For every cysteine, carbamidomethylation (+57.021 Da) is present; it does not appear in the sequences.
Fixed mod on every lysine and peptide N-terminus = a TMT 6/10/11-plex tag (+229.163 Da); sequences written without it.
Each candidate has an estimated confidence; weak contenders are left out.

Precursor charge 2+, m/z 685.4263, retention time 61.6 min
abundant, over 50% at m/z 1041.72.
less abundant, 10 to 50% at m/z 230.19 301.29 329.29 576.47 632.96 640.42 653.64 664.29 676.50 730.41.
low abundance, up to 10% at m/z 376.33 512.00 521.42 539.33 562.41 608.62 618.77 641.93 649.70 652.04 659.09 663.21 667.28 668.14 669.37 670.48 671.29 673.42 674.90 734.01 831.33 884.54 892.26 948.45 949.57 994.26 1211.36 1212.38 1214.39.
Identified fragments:
* 376.33 = y1+
* 730.41 = y4+
* 831.33 = y5+
* 1041.72 = y7+
* 329.29 = b1+
* 539.33 = b3+
* 640.42 = b4+
* 301.29 = a1+
* 676.50 = parent-H2O++
Possible peptides:
  VPLTPQEK, 99%
Modified residues: only the fixed ones
Chemical formula: C57[13C]8H110N12[15N]2O17
Intensity explained: 51%
Bonds covered: 4 of 7
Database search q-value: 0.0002
Source protein: N-acetylgalactosaminyltransferase 7 (GALNT7, Q86SF2)
Location: 365-372
Species: Homo sapiens
Order not shown by the fragments: P2-L3, P5-E7

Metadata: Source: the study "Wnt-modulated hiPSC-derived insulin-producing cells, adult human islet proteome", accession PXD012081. The sample derives from Homo sapiens. The sample: run type: fraction series; material: hiPSC-derived pancreatic endocrine cells and adult pancreatic islets (mixed in TMT pool); extract: basic pH reversed-phase peptide fraction. Protease for the digest: trypsin. Instrument = Orbitrap Fusion; fragmentation = CID. MS2 resolution: low (0.5 m/z tolerance).